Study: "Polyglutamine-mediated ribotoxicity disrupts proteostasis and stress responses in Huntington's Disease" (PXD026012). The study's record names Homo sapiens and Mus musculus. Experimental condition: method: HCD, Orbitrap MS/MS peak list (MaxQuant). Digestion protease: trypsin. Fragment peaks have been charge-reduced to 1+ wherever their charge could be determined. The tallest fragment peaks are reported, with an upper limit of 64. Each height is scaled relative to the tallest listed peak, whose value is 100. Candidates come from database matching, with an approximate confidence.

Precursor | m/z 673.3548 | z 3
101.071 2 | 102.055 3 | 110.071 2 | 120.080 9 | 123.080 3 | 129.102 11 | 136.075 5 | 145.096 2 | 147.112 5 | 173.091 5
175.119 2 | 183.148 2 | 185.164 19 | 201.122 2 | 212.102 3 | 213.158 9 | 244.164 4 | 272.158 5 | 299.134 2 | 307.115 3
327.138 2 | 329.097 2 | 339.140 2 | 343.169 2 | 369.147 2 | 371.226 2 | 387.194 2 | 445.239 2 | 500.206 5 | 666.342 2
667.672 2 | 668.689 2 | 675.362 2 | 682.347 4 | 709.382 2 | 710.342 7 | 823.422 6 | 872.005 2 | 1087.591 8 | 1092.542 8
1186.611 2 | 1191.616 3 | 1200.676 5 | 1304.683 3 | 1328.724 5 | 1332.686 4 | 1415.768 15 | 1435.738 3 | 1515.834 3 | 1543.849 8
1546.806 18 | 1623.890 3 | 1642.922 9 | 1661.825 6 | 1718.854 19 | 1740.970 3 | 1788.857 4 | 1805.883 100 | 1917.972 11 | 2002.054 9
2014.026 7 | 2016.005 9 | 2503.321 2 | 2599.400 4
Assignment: VLSGDMSQLPAGVRDFVAR
Match probability: 99%
Formula: C87H144N26O27S | Theoretical neutral mass: 2017.0415 Da | Precursor mass error: +0.5 ppm | Explained intensity: 54% | Backbone bonds with an ion: 9 of 18 | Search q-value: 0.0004 | Taxon: Mus musculus | Residues whose order the peaks leave open: V1-L2, P10-A18
Fragment assignments:
101.071 2 immonium Q | 102.055 3 ? | 110.071 2 ? | 120.080 9 immonium F | 123.080 3 ? | 129.102 11 ? | 136.075 5 ? | 145.096 2 ? | 147.112 5 ? | 173.091 5 ?
175.119 2 y1 | 183.148 2 ? | 185.164 19 a2 | 201.122 2 int. LS | 212.102 3 ? | 213.158 9 b2 | 244.164 4 ? | 272.158 5 ? | 299.134 2 ? | 307.115 3 ?
327.138 2 ? | 329.097 2 ? | 339.140 2 ? | 343.169 2 ? | 369.147 2 ? | 371.226 2 ? | 387.194 2 ? | 445.239 2 ? | 500.206 5 ? | 666.342 2 ?
667.672 2 precursor-NH3+++ | 668.689 2 ? | 675.362 2 ? | 682.347 4 ? | 709.382 2 ? | 710.342 7 ? | 823.422 6 ? | 872.005 2 ? | 1087.591 8 y10 | 1092.542 8 ?
1186.611 2 ? | 1191.616 3 ? | 1200.676 5 y11 | 1304.683 3 ? | 1328.724 5 y12 | 1332.686 4 ? | 1415.768 15 y13 | 1435.738 3 ? | 1515.834 3 ? | 1543.849 8 ?
1546.806 18 y14 | 1623.890 3 ? | 1642.922 9 ? | 1661.825 6 y15 | 1718.854 19 y16 | 1740.970 3 ? | 1788.857 4 y17-NH3 | 1805.883 100 y17 | 1917.972 11 ? | 2002.054 9 ?
2014.026 7 ? | 2016.005 9 ? | 2503.321 2 ? | 2599.400 4 ?